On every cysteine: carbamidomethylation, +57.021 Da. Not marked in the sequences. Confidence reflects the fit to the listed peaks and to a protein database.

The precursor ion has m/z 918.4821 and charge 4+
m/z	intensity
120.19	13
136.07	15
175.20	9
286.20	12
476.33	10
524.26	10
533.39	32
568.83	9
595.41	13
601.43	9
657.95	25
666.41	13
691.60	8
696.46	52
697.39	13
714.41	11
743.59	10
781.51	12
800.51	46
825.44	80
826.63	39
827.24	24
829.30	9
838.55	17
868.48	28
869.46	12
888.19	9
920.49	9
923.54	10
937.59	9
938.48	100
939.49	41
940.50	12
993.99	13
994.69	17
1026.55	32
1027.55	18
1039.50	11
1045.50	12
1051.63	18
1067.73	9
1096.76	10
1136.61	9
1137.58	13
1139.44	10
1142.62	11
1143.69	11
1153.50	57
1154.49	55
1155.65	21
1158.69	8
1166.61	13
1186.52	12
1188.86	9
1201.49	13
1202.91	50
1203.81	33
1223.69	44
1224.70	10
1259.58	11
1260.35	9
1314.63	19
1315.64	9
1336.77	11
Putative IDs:
  ASIAALESGKVDPAIVDHVIFGNVIQSASDAAYVSR | confident
Modifications: none | Formula: C162H260N44O53 | Share of listed intensity explained: 35% | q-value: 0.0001 | Observed mass: 3669.899 Da | Order not shown by the fragments: A1-S8, K10-D12, P13-H18, G22-N23, Y33-S35
Assigned peaks: 120.19 = imm(F), 136.07 = imm(Y), 175.20 = y1, 524.26 = y4, 595.41 = y5, 666.41 = y6, 743.59 = b8, 781.51 = y7, 800.51 = b9, 868.48 = y8, 869.46 = y8 isotope, 888.19 = b18 2+, 937.59 = b19 2+, 939.49 = y9, 940.50 = y9 isotope, 993.99 = b20 2+, 1026.55 = y10, 1067.73 = b21 2+, 1136.61 = y11-H2O, 1137.58 = y11-NH3 or b34 3+, 1142.62 = b12, 1153.50 = b23 2+, 1202.91 = b24 2+, 1259.58 = b25 2+

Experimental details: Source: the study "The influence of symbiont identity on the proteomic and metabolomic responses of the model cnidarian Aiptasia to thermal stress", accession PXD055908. The sample was prepared from Exaiptasia diaphana. Conditions of this sample: material: host tissue fraction (symbionts removed). Proteins were cut into peptides with trypsin. Tandem mass spectra were obtained on Orbitrap Fusion Lumos by means of HCD fragmentation. Fragment m/z values are accurate only to about 0.5.